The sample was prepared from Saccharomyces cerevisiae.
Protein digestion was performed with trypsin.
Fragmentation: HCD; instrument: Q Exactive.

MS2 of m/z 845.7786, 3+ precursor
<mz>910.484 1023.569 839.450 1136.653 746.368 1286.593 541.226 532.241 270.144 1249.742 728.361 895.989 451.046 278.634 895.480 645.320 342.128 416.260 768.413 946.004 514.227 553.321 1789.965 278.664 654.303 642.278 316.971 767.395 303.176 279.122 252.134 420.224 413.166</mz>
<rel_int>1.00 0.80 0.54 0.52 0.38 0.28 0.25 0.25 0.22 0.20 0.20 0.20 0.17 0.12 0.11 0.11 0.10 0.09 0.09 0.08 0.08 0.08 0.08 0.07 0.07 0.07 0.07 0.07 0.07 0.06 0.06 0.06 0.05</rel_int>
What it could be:
* PATFDLTPEDAQLLLAANTHLGAR 0.99
Modified residues: none; Formula: C112H179N31O36; Precursor mass error: +0.4 ppm; Explained intensity: 89%; Bond coverage: 13 of 23; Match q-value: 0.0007; Observed mass: 2534.314 Da; Termini: one end was not made by the enzyme
What each peak is: 910.48: y9 | 1023.57: y10 | 839.45: y8 | 1136.65: y11 | 746.37: b7 | 1286.59: b12 | 541.23: int. PEDAQ | 532.24: b5 | 270.14: b3 | 1249.74: y12 | 728.36: b7-H2O | 895.99: y17^2+ iso1 | 895.48: y17^2+ | 645.32: b6 | 342.13: int. PED | 416.26: y4 | 768.41: y7 | 946.00: y18^2+ | 514.23: b5-H2O | 553.32: y5 | 1789.97: y17 | 303.18: y3 | 252.13: b3-H2O | 420.22: y8^2+ | 413.17: int. PEDA